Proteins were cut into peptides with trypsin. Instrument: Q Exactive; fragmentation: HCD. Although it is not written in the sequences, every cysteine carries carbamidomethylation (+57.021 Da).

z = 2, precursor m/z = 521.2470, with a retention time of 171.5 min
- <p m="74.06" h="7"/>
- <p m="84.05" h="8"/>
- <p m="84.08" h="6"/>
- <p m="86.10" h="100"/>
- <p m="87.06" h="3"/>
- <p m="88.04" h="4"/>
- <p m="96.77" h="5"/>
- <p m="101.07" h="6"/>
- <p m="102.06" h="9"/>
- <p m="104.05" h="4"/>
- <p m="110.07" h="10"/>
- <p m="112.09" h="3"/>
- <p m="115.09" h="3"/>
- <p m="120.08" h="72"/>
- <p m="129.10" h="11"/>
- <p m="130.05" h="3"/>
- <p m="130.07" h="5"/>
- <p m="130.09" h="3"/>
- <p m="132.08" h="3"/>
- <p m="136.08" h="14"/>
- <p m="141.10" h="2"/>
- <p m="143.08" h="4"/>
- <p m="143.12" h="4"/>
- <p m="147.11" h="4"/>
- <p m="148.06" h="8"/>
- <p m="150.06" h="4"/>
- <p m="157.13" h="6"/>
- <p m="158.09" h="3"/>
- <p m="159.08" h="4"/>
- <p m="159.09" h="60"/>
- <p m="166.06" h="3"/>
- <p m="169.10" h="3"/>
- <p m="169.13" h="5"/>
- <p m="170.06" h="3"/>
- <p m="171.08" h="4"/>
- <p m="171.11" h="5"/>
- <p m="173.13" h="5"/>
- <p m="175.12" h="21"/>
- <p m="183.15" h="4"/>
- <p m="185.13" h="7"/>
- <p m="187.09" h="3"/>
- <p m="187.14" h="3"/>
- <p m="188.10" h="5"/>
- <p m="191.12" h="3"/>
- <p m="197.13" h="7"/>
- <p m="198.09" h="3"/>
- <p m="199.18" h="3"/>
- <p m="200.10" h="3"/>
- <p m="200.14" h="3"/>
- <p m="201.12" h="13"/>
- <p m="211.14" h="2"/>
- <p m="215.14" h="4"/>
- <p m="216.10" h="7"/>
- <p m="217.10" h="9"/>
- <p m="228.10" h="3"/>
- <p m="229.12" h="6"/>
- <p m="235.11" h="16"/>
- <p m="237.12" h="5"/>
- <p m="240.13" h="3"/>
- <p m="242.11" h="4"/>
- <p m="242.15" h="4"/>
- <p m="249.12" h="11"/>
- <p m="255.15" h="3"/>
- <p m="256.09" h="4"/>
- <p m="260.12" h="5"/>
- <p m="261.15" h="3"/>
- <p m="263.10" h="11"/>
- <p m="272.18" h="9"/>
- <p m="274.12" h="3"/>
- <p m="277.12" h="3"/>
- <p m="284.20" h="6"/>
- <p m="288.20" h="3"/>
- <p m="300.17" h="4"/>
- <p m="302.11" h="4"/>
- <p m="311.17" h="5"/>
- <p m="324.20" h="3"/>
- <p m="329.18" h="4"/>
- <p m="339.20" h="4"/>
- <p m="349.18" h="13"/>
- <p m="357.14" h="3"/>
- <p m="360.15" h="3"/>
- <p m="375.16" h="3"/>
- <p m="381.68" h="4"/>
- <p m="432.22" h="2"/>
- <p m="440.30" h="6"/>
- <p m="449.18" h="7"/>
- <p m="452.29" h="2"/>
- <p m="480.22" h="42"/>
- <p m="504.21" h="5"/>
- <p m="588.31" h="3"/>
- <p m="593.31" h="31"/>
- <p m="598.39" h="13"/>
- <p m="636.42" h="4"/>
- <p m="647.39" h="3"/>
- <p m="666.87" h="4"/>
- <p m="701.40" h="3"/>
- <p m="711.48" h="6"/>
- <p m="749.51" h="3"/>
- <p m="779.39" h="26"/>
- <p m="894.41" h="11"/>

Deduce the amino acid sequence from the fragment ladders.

Precursor at m/z 521.2470 and 2+, hence neutral mass 1040.479 Da.

From the C-terminus, the y series, with water plus one proton (19.018) as its origin:
y1 175.12: +156.10 = R
y3 349.18: +174.06 = a gap consistent with S + S
y4 480.22: +131.04 = M
y5 593.31: +113.09 = L/I
y6 779.39: +186.08 = W
y7 894.41: +115.02 = D
Last y ion to whole peptide (MH+): 147.08 = F

The b-ion series, read from the N-terminus, with a start of 1.007 (one proton):
b2 263.10: +262.09 = a gap that fits D + F, or M + M (order open)
b3 449.18: +186.08 = W

Partial sequence: FDWLM[174.06]R. L is written for L/I.

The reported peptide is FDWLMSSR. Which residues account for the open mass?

- SS: calculated 174.064, observed 174.06
The peptide's calculated mass is 1040.475 Da.

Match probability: 99%
Identified fragments: {"86.10": "L/I immonium", "120.08": "F immonium", "159.09": "W immonium", "480.22": "y4", "593.31": "y5", "779.39": "y6", "175.12": "y1", "235.11": "a2", "349.18": "y3", "263.10": "b2", "894.41": "y7", "272.18": "int WL-CO", "449.18": "b3", "302.11": "int DW", "104.05": "M immonium", "381.68": "y6-NH3++", "88.04": "D immonium", "300.17": "int WL", "158.09": "y1-NH3", "112.09": "R-NH3 immonium"}